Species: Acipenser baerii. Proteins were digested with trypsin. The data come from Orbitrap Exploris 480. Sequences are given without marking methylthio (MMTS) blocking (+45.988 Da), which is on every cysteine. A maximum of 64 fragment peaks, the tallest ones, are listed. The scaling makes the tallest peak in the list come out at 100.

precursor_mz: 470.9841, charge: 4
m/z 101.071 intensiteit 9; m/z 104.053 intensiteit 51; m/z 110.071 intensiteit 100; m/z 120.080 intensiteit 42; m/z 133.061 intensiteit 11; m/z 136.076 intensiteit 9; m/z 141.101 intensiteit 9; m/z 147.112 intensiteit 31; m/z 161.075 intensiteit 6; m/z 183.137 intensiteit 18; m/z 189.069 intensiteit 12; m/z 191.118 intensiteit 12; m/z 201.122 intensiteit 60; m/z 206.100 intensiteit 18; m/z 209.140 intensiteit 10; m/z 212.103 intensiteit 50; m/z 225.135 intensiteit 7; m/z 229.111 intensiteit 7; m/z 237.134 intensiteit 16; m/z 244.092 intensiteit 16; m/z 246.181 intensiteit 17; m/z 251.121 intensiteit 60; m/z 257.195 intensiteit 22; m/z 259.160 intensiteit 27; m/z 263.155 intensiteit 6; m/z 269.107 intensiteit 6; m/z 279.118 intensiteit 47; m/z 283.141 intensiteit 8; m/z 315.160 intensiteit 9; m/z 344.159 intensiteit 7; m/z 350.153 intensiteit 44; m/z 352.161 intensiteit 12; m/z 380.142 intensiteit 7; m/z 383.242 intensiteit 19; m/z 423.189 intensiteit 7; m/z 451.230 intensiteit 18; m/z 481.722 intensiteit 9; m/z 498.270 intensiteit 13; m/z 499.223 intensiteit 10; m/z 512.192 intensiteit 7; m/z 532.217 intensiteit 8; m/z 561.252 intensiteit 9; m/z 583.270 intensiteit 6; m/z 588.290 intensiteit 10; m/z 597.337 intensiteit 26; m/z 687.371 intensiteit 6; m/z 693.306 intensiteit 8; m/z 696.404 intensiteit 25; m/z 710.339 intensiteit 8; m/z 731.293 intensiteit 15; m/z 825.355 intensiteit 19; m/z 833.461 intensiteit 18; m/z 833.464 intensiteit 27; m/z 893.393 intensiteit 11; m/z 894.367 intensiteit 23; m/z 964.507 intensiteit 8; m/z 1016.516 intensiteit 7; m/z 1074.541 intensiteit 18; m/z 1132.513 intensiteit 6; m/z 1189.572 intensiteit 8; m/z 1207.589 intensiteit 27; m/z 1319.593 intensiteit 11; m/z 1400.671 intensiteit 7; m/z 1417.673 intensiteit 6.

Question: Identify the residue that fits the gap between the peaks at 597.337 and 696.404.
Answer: Here the gap is 99.067, a match for valine (V) with its residue mass of 99.068.

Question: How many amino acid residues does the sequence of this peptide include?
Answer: 16 amino acid residues.

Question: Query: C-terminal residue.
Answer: Lysine (K).

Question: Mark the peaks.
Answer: 147.11 y1 +K, 246.18 y2 +V, 383.24 y3 +H, 498.27 y4 +D, 597.34 y5 +V, 696.40 y6 +V, 833.46 y7 +H, 964.51 y8 +M, 1207.59 y10 +DQ, 279.12 b2 +MF, 350.15 b3 +A, 561.25 b5 +PN, 1074.54 y9-18, 1189.57 y10-18, 1417.67 y12-17, 251.12 a2, 209.14 internal-HV-28, 212.10 internal-PN, 237.13 internal-HV, 244.09 internal-DQ, 269.11 internal-MH, 283.14 internal-APN, 352.16 internal-VDH, 451.23 internal-HVVD, 512.19 internal-DQMH, 101.07 Q immonium, 104.05 M immonium, 110.07 H immonium, 120.08 F immonium

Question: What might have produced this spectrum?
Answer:
- MFAPNIDQMHVVDHVK (secure)

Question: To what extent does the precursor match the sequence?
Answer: Since the calculated m/z is 470.9841, the error works out to 0.0 ppm.